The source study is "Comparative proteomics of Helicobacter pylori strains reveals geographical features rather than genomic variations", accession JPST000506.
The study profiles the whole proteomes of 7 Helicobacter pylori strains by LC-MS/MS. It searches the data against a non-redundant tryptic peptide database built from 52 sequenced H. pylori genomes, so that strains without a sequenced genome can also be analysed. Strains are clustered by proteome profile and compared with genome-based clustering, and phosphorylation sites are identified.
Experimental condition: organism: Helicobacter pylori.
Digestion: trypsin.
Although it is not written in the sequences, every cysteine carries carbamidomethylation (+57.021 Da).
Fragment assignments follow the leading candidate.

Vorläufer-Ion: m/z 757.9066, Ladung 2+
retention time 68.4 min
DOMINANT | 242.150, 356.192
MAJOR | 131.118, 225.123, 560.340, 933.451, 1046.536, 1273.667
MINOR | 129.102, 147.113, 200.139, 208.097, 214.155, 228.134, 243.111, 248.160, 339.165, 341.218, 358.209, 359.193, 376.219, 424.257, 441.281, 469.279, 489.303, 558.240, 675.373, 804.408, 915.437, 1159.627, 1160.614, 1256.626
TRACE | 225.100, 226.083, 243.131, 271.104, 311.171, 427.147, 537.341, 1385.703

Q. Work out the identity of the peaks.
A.
y(1)	147.113
y(2)	248.160
y(3)	376.219
y(4)	489.303
y(5)	560.340
y(6)	675.373
y(7)	804.408
y(8)	933.451
y(9)	1046.536
y(10)	1159.627
y(11)	1273.667
b(2)	242.150
b(3)	356.192
b(4)	469.279
y(1)-H2O	129.102
y(3)-H2O	358.209
y(3)-NH3	359.193
y(8)-H2O	915.437
y(11)-NH3	1256.626
b(2)-NH3	225.123
b(3)-NH3	339.165
a(2)	214.155
a(4)	441.281
int. NL-CO	200.139
int. NL	228.134
int. QN	243.111
int. NLL	341.218

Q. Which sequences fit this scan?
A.
1. IQNLLEEDALQTK (99%)

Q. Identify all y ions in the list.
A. y1, y2, y3, y4, y5, y6, y7, y8, y9, y10 and y11.

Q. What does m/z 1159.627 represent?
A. The peak at m/z 1159.627 comes from y(10), that is, the last 10 residues (LLEEDALQTK), charge 1+.